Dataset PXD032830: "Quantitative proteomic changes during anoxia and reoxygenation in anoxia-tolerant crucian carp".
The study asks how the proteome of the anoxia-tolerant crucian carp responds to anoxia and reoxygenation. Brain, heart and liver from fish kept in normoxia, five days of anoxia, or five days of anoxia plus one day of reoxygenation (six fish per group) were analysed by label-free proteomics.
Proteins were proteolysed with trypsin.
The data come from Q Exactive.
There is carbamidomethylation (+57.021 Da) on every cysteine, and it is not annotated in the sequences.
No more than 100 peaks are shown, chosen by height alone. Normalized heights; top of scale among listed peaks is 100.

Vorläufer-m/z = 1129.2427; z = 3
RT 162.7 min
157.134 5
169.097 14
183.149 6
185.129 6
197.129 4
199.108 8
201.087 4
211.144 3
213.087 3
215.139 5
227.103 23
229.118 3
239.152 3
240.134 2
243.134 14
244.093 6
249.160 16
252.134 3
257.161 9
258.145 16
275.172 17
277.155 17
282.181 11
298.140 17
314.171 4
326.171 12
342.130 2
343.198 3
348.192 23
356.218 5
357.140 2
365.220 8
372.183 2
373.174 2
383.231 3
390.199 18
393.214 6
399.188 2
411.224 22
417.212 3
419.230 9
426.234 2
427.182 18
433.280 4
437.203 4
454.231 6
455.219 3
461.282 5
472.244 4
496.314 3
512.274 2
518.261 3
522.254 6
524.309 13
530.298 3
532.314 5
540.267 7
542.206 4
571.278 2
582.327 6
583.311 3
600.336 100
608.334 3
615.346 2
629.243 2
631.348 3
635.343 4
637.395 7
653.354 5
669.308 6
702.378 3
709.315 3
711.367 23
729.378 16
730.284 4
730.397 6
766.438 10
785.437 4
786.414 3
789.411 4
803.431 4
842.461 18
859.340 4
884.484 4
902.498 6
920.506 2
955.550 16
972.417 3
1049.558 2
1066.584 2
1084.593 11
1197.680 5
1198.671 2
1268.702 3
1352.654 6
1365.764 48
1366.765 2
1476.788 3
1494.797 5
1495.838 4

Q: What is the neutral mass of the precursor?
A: Multiplying (m/z − 1.00728) by 3 gives a neutral mass of 3384.706 Da.

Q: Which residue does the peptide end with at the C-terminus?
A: K, that is, lysine.

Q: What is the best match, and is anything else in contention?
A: YIAIASTTVETSDPEAEIEPALELLEPIDQK [99%]

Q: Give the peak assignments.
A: internal IA-CO = 157.13, internal PA = 169.10, internal PI-CO = 183.15, internal IA = 185.13, internal PE-CO = 199.11, internal EA = 201.09, internal PI = 211.14, internal DP = 213.09, internal EI-CO = 215.14, internal PE = 227.10, internal VE = 229.12, internal EI = 243.13, internal DQ = 244.09, a2 = 249.16, y2-H2O = 257.16, y2-NH3 = 258.15, y2 = 275.17, b2 = 277.16, internal PAL = 282.18, internal PEA = 298.14, internal AEI = 314.17, internal PID = 326.17, internal DPE = 342.13, internal AIAS = 343.20, b3 = 348.19, internal LEL = 356.22, y3-H2O = 372.18, y3-NH3 = 373.17, y3 = 390.20, internal IEPA = 411.22, internal PEAE = 427.18, a4 = 433.28, internal PIDQ = 454.23, b4 = 461.28, internal PALEL = 524.31, b5 = 532.31, internal PEAEI = 540.27, y5-H2O = 582.33, y5-NH3 = 583.31, y5 = 600.34, internal PALELL = 637.40, internal PEAEIE = 669.31, b7-H2O = 702.38, y6-H2O = 711.37, y6 = 729.38, b8-H2O = 803.43, y7 = 842.46, b9-H2O = 902.50, b9 = 920.51, y8 = 955.55, b10 = 1049.56, y9-H2O = 1066.58, y9 = 1084.59, y10 = 1197.68, y11 = 1268.70, b13 = 1352.65, y12 = 1365.76, y12 M+1 = 1366.77, y13-H2O = 1476.79, y13 = 1494.80

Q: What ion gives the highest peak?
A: For m/z 600.336, the assignment is y5: the last 5 residues (PIDQK), charge 1+.

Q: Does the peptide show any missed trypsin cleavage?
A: No, none.